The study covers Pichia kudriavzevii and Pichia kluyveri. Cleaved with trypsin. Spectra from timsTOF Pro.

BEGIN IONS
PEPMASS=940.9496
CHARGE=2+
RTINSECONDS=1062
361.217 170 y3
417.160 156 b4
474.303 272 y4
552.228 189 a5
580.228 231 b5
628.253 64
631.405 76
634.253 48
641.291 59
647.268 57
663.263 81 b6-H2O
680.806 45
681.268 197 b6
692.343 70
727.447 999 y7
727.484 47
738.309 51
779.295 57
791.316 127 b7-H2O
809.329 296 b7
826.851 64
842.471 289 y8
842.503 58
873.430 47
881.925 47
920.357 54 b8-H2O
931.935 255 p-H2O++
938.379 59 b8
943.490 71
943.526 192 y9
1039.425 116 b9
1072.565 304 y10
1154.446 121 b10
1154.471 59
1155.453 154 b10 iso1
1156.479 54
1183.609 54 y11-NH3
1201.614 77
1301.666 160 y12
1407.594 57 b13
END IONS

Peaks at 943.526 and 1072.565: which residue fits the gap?
The step is 129.039; glutamate (E) has residue mass 129.043 and matches it.

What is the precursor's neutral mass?
1879.885 Da. Working: subtract the proton mass 1.00728 from the m/z, then multiply by 2.

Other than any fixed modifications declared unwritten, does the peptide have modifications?
No, nothing to report.

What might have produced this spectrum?
1. TGEEYTQETDPGVLSVR	almost certain, 99%

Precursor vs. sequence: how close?
Taking 940.9473 as the calculated m/z, the error equals +2.5 ppm.